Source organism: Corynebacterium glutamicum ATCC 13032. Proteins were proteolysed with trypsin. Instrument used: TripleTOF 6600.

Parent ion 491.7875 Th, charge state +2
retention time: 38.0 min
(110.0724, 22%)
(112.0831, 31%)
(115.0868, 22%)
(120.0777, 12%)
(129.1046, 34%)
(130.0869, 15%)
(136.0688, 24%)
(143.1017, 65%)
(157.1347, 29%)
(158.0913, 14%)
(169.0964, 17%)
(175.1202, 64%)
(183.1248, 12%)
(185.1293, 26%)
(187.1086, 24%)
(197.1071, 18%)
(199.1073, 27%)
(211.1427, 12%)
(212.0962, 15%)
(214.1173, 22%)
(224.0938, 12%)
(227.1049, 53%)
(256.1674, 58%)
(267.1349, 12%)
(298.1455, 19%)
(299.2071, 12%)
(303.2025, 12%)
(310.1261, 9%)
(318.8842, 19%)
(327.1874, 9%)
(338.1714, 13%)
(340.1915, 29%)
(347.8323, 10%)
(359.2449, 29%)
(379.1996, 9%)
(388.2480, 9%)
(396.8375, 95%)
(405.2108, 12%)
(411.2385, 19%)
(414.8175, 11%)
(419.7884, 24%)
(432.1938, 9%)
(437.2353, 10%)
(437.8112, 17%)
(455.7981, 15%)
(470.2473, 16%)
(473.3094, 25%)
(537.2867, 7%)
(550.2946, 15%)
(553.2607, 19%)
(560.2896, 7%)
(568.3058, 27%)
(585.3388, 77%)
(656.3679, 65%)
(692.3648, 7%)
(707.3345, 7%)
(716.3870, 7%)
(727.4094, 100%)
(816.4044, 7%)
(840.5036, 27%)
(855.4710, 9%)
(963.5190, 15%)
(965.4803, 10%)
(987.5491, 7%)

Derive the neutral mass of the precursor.
The expression (m/z − 1.00728) × 2 evaluates to 981.560 Da.

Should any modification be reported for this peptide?
Modifications to report: none.

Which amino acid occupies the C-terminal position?
Residue: arginine (R).

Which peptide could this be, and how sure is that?
#1 AALAAPEIAR | 99%

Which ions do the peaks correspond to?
[(115.0868, "a2"), (158.0913, "y1-NH3"), (175.1202, "y1"), (256.1674, "b3"), (340.1915, "internal PEI"), (359.2449, "y3"), (568.3058, "y5-NH3"), (585.3388, "y5"), (656.3679, "y6"), (727.4094, "y7"), (840.5036, "y8")]

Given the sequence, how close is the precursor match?
Taking 491.7876 as the calculated m/z, the error equals -0.3 ppm.

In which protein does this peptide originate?
Probable 2-methylisocitrate lyase 2 (prpB2, Q8NSL2), residues 20 to 29.

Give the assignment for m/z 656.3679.
The peak at m/z 656.3679 is y6: the last 6 residues (APEIAR), charge 1+.

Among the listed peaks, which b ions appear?
b3.